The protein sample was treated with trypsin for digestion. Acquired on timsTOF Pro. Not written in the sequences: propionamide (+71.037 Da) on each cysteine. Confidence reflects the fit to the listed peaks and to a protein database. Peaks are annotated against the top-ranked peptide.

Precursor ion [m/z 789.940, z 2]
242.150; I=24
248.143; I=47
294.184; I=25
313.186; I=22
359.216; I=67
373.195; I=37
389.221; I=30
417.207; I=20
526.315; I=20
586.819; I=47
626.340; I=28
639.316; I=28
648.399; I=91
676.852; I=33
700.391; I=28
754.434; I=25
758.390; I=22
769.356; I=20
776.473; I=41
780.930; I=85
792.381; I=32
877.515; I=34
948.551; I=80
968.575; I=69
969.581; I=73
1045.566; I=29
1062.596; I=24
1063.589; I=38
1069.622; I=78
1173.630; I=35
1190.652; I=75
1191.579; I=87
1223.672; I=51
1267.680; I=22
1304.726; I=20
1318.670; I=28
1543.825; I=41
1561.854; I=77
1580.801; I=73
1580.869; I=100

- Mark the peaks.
  248.143 a2; 294.184 y2; 389.221 b3; 586.819 y10-H2O++; 648.399 y5; 776.473 y6; 780.930 precursor-H2O++; 877.515 y7; 948.551 y8; 1045.566 y9-NH3; 1062.596 y9; 1173.630 y10-NH3; 1190.652 y10; 1267.680 b11-H2O

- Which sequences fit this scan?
  QFLQNATQLQLFK
Posterior probability: 99%
Alternative assignments: nothing close